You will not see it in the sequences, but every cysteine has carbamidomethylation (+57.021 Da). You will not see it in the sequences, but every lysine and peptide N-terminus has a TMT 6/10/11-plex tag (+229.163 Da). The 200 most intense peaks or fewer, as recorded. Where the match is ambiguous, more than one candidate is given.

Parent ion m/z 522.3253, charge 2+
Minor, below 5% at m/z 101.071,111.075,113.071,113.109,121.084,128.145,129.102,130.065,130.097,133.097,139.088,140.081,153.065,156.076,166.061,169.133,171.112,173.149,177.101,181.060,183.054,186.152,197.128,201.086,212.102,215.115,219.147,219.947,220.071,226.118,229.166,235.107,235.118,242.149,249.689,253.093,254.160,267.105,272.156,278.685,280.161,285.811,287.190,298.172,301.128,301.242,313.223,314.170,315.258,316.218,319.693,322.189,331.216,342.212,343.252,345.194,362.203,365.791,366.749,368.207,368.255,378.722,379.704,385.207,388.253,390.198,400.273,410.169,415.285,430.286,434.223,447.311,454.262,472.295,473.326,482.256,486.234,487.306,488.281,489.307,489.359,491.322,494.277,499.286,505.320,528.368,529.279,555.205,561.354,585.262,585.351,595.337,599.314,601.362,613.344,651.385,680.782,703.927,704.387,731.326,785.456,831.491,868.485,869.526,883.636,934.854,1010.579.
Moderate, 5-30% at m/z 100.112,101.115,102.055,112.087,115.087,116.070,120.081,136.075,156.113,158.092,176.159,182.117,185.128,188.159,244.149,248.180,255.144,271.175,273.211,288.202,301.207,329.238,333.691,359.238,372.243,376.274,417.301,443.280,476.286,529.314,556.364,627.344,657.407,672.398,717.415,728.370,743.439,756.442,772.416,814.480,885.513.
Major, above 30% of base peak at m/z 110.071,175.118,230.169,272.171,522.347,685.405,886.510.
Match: AAAIEALR, probability 0.99
Molecular formula: C43[13C]4H83N12[15N]O13 | Calculated mass: 1042.6338 Da | Explained intensity: 38% | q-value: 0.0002 | From protein: 60S ribosomal protein L10 (NEMVEDRAFT_v1g178746, A7RJH6) | Residues: 146-153 | Precursor neutral mass: 1042.636 Da | Stretches of unproven order: none
Assignments: tag ion 230.17, y1+ 175.12, b5+ 685.41, b6+ 756.44, b3+ 443.28, b4+ 556.36, y3+ 359.24, y1-NH3+ 158.09, y7+ 743.44, b2+ 372.24, b1+ 301.21, Imm-R-NH3 112.09, Imm-E 102.06, a1+ 273.21, y2-NH3+ 271.18, y2+ 288.20, a5+ 657.41, y6+ 672.40, a4+ 528.37, y3-NH3+ 342.21, y5+ 601.36, AIE internal 314.17, a3+ 415.29, b7+ 869.53, y4+ 488.28, AAIE internal 385.21

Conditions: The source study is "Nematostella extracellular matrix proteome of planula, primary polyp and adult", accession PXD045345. The sample originates from Nematostella vectensis. The sample: material: decellularized mesoglea (extracellular matrix). Peptides were produced with trypsin as the protease. The mass spectrometer used for acquisition was Q Exactive.